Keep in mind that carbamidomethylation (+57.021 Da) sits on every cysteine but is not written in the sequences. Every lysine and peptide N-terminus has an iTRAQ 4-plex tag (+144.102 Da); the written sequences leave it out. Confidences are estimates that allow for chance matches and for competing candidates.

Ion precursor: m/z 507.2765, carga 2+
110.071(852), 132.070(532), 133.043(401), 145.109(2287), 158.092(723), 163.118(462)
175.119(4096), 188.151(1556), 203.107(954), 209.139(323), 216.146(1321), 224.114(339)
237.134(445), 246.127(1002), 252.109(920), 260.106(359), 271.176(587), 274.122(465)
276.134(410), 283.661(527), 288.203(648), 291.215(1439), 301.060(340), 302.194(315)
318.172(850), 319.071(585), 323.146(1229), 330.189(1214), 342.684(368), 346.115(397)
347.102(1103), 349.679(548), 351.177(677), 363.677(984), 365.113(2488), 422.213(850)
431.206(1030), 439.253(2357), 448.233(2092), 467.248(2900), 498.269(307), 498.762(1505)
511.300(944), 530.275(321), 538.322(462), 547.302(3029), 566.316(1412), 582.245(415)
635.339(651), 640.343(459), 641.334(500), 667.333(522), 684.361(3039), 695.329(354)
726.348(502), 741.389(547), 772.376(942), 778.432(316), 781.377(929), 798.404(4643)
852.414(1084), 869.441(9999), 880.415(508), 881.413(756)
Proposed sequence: ANHVCLR
Chance of being right: 99%
Modifications: only the fixed ones; Formula: C39[13C]3H72N15[15N]O11S; Bond coverage: 6 of 6; Measured neutral mass: 1012.538 Da
Fragment matches:
ion	m/z
imm(H)	110.071
imm(C(cam))	133.043
cleaved tag	145.109
y1-NH3	158.092
y1	175.119
a1	188.151
HV-CO internal	209.139
b1	216.146
NH-CO internal	224.114
HV internal	237.134
CL-CO internal	246.127
NH internal	252.109
VC internal	260.106
y2-NH3	271.176
CL internal	274.122
b4²⁺	283.661
y2	288.203
a2	302.194
b2	330.189
y5²⁺	342.684
NHV internal	351.177
b5²⁺	363.677
y3-NH3	431.206
a3	439.253
y3	448.233
b3	467.248
p-H2O²⁺	498.269
p-NH3²⁺	498.762
y4-NH3	530.275
a4	538.322
y4	547.302
b4	566.316
y5-NH3	667.333
y5	684.361
b5	726.348
y6-NH3	781.377
y6	798.404

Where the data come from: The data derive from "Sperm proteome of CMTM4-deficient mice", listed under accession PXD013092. Sampled organism(s): Mus musculus. The sample: material: sperm; itraq mix: Cmtm4 knockout and wild type. Proteolysis was carried out with trypsin. The mass spectrometer used for acquisition was Q Exactive.